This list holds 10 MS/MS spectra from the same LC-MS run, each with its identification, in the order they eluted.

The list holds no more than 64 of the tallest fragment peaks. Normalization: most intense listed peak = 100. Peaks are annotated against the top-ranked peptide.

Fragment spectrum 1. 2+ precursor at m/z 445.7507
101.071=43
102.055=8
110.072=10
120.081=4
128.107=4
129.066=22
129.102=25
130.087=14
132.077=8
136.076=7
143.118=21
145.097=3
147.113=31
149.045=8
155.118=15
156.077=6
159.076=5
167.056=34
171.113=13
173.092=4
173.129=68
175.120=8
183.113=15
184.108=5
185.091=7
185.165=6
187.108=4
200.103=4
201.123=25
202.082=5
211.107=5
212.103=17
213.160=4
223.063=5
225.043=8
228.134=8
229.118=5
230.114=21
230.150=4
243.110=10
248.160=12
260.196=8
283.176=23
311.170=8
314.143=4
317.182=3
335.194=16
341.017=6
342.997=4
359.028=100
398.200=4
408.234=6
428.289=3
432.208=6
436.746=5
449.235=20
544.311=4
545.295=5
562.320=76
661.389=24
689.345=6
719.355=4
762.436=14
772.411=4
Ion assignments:
- y1, 147.11
- y2, 248.16
- y3, 335.19
- y4, 449.24
- y5, 562.32
- y6, 661.39
- y7, 762.44
- b2, 129.07
- b3, 230.11
- y1-H2O, 129.10
- y1-NH3, 130.09
- y2-H2O, 230.15
- y3-H2O, 317.18
- y4-NH3, 432.21
- y5-H2O, 544.31
- y5-NH3, 545.30
- y8-H2O++, 408.23
- b3-H2O, 212.10
- b4-H2O, 311.17
- a2, 101.07
- parent-H2O++, 436.75
Assignment: GATVLNSTK [high]

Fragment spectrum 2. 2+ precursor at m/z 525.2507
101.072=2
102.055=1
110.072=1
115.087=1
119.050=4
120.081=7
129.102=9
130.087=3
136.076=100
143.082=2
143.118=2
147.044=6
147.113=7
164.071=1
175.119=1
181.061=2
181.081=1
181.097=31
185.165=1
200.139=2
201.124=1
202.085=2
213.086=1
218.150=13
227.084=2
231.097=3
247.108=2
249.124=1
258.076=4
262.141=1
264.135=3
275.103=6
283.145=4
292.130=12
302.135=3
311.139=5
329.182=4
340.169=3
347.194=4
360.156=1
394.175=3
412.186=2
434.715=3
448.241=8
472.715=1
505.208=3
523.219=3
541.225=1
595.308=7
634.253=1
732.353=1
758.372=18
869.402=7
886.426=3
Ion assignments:
- y1, 147.11
- y2, 218.15
- y3, 347.19
- y4, 448.24
- y5, 595.31
- y6, 758.37
- y7, 886.43
- b2, 292.13
- y1-H2O, 129.10
- y1-NH3, 130.09
- y2-H2O, 200.14
- y2-NH3, 201.12
- y3-H2O, 329.18
- y7-NH3, 869.40
- y7-H2O++, 434.72
- b2-NH3, 275.10
- a2, 264.14
- TE-H2O internal, 213.09
- TE internal, 231.10
- FT internal, 249.12
- YF-CO internal, 283.15
- TEA internal, 302.14
- YF internal, 311.14
- YFT-H2O internal, 394.18
- YFT internal, 412.19
- immonium Q, 101.07
- immonium E, 102.06
- immonium F, 120.08
- immonium Y, 136.08
Assignment: YQYFTEAK [high]

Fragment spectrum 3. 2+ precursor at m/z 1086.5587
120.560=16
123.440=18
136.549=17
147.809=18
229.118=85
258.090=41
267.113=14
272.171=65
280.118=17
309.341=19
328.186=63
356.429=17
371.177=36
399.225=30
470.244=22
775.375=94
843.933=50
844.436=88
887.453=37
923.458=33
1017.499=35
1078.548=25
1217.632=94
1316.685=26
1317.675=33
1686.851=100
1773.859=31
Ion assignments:
- y2, 272.17
- y6, 775.38
- y8, 1017.50
- y10, 1217.63
- y11, 1316.69
- y14, 1686.85
- y14++, 843.93
- y15++, 887.45
- b2, 229.12
- b3, 328.19
- b4, 399.23
- PC[Carbamidomethyl] internal, 258.09
- PC[Carbamidomethyl]L internal, 371.18
- PC[Carbamidomethyl]LV internal, 470.24
- y14++ iso1, 844.44
Assignment: VEVASPC[Carbamidomethyl]LVTVNKPNYEPR [high]

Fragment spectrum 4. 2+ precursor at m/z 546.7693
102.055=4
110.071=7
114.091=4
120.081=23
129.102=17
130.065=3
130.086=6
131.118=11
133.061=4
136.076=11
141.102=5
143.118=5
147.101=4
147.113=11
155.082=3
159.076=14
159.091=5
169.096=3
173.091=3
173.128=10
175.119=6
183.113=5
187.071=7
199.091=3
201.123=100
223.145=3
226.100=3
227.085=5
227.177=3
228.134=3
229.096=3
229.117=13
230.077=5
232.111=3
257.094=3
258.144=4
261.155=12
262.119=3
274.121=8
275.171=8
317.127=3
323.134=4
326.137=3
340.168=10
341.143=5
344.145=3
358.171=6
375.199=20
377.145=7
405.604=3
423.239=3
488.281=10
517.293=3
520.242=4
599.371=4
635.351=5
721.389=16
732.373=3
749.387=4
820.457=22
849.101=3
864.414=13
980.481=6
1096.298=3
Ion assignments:
- y1, 147.11
- y2, 261.16
- y3, 375.20
- y4, 488.28
- y5, 635.35
- y6, 749.39
- y7, 864.41
- b2, 229.12
- b3, 344.15
- y1-H2O, 129.10
- y1-NH3, 130.09
- y3-NH3, 358.17
- y6-NH3, 732.37
- b3-H2O, 326.14
- a2, 201.12
- LN internal, 228.13
- DN internal, 230.08
- NF internal, 262.12
- DNF internal, 377.15
- immonium F, 120.08
Assignment: DLDNFLNNK [high]

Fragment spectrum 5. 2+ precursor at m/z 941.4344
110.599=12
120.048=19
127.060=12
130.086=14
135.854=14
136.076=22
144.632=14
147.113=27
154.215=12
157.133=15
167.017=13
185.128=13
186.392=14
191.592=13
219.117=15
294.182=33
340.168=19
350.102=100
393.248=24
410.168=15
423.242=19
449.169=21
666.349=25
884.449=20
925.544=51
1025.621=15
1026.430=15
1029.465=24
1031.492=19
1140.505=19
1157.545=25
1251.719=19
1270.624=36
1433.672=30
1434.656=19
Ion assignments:
- y1, 147.11
- y5, 666.35
- y9, 1157.55
- y10, 1270.62
- y11, 1433.67
- b3, 350.10
- b4, 449.17
- y1-NH3, 130.09
- y9-NH3, 1140.51
- immonium Y, 136.08
Assignment: SDM[Oxidation]VYLQTFDYNELK [fairly high]

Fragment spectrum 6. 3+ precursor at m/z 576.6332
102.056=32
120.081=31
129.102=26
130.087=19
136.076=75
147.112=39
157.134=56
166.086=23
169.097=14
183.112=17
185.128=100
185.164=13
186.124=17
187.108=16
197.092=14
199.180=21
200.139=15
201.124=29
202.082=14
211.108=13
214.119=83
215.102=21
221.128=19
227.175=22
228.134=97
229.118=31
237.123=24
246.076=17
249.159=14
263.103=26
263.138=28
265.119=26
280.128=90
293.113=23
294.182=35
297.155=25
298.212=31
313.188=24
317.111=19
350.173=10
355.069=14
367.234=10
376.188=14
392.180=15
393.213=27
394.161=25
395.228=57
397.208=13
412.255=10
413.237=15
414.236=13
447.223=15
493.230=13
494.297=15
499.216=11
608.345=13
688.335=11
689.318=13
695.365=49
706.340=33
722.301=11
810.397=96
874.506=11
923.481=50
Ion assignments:
- y1, 147.11
- y2, 294.18
- y3, 395.23
- y4, 494.30
- y5, 608.35
- y6, 695.37
- y7, 810.40
- y8, 923.48
- b2, 214.12
- b3, 313.19
- b4, 414.24
- b6, 706.34
- y1-H2O, 129.10
- y1-NH3, 130.09
- b2-NH3, 197.09
- b4-NH3, 397.21
- b6-H2O, 688.34
- b6-NH3, 689.32
- a2, 186.12
- DSN internal, 317.11
- YEV internal, 392.18
- TYE internal, 394.16
- VTYE internal, 493.23
- immonium E, 102.06
- immonium F, 120.08
- immonium Y, 136.08
Assignment: VNVTYEVLDSNVTFK [high]

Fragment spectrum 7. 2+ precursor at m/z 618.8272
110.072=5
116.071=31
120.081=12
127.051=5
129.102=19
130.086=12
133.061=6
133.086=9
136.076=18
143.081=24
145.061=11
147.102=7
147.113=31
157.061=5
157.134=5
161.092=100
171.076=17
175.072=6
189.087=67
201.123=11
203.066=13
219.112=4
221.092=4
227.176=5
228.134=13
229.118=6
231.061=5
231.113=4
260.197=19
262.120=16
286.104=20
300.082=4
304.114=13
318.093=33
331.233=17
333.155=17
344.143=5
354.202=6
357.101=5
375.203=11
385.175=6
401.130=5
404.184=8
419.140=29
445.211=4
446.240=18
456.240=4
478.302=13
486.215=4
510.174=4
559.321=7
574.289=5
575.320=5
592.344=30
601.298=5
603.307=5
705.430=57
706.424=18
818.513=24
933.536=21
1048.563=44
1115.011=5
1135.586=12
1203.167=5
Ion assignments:
- y1, 147.11
- y2, 260.20
- y3, 331.23
- y4, 478.30
- y5, 592.34
- y6, 705.43
- y7, 818.51
- y8, 933.54
- y9, 1048.56
- y10, 1135.59
- b2, 189.09
- b3, 304.11
- b4, 419.14
- y1-H2O, 129.10
- y1-NH3, 130.09
- y5-NH3, 575.32
- b2-H2O, 171.08
- b3-H2O, 286.10
- b4-H2O, 401.13
- a2, 161.09
- SD-CO internal, 175.07
- DI-CO internal, 201.12
- SD internal, 203.07
- FA internal, 219.11
- IL internal, 227.18
- LN internal, 228.13
- DI internal, 229.12
- DD internal, 231.06
- NF internal, 262.12
- SDD-H2O internal, 300.08
- SDD internal, 318.09
- NFA internal, 333.16
- DDI internal, 344.14
- LNF internal, 375.20
- LNFA internal, 446.24
- immonium F, 120.08
Assignment: TSDDILNFAIK [high]

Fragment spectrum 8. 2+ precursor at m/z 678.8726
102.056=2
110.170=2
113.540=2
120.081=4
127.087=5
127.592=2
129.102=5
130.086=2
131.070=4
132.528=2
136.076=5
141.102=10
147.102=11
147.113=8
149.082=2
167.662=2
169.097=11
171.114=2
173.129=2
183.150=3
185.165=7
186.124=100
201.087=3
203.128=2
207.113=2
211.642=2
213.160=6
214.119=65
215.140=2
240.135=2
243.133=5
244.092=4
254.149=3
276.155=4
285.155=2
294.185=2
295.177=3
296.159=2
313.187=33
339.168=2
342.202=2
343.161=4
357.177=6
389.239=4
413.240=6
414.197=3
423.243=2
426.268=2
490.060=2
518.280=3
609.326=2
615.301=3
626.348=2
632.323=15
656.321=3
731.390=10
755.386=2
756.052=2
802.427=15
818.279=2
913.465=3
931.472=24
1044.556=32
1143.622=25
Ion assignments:
- y1, 147.11
- y2, 276.16
- y3, 389.24
- y4, 518.28
- y5, 632.32
- y6, 731.39
- y7, 802.43
- y8, 931.47
- y9, 1044.56
- y10, 1143.62
- b2, 214.12
- b3, 313.19
- b4, 426.27
- b6, 626.35
- y1-H2O, 129.10
- y1-NH3, 130.09
- y5-NH3, 615.30
- y8-H2O, 913.47
- b3-H2O, 295.18
- b3-NH3, 296.16
- b6-NH3, 609.33
- a2, 186.12
- AV internal, 171.11
- VL-CO internal, 185.17
- EA internal, 201.09
- VL internal, 213.16
- LE-CO internal, 215.14
- LE internal, 243.13
- NE internal, 244.09
- AVN internal, 285.16
- NEL-H2O internal, 339.17
- VLE internal, 342.20
- VNE internal, 343.16
- NEL internal, 357.18
- VLEA internal, 413.24
- EAVN internal, 414.20
- immonium E, 102.06
Assignment: NVVLEAVNELEK [high]

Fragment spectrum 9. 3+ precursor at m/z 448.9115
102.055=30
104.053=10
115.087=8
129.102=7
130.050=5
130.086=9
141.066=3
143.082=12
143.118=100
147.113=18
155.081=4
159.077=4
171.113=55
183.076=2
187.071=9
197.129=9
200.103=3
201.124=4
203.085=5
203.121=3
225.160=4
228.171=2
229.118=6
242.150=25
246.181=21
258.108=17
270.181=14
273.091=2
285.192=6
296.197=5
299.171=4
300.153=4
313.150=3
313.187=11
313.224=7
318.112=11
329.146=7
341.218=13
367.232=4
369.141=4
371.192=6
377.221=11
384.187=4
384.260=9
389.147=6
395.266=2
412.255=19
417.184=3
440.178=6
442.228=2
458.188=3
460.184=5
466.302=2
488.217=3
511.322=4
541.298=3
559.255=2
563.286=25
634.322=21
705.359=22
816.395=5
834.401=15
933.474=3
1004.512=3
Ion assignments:
- y1, 147.11
- y2, 246.18
- y3, 377.22
- y5, 563.29
- y6, 634.32
- y7, 705.36
- y8, 834.40
- y9, 933.47
- y10, 1004.51
- b2, 171.11
- b3, 270.18
- b4, 341.22
- b5, 412.26
- b6, 511.32
- y1-H2O, 129.10
- y1-NH3, 130.09
- y2-H2O, 228.17
- y8-H2O, 816.40
- a2, 143.12
- a4, 313.22
- a5, 384.26
- AA-CO internal, 115.09
- AA internal, 143.08
- AD-CO internal, 159.08
- AD internal, 187.07
- VE-CO internal, 201.12
- AM internal, 203.09
- VE internal, 229.12
- VAA internal, 242.15
- AAD internal, 258.11
- AVE internal, 300.15
- DAM internal, 318.11
- AADA internal, 329.15
- AAVE internal, 371.19
- ADAM internal, 389.15
- immonium E, 102.06
- immonium M, 104.05
Assignment: GLVAAVEAADAMVK [high]

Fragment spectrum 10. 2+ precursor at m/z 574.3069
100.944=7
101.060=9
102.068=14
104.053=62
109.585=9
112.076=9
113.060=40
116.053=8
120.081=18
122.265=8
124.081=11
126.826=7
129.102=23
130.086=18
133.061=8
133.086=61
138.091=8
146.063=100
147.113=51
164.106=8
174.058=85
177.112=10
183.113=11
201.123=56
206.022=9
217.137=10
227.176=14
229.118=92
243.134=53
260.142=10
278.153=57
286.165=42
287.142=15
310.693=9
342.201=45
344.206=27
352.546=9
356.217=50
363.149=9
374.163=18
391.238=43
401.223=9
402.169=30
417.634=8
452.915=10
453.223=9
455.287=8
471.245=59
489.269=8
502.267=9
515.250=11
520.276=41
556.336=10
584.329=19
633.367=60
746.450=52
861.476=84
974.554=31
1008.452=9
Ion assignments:
- y1, 147.11
- y2, 278.15
- y3, 391.24
- y4, 520.28
- y5, 633.37
- y6, 746.45
- y7, 861.48
- y8, 974.55
- b1, 174.06
- b2, 287.14
- b3, 402.17
- b4, 515.25
- y1-H2O, 129.10
- y1-NH3, 130.09
- y2-H2O, 260.14
- y4-H2O, 502.27
- a1, 146.06
- LD-CO internal, 201.12
- IL internal, 227.18
- LD internal, 229.12
- LE internal, 243.13
- LDI internal, 342.20
- ILE internal, 356.22
- LDIL internal, 455.29
- DILE internal, 471.25
- immonium M, 104.05
Assignment: [Acetyl]-MLDILEIMK [high]

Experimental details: Digestion enzyme: trypsin. Instrument = Q Exactive HF; fragmentation = HCD.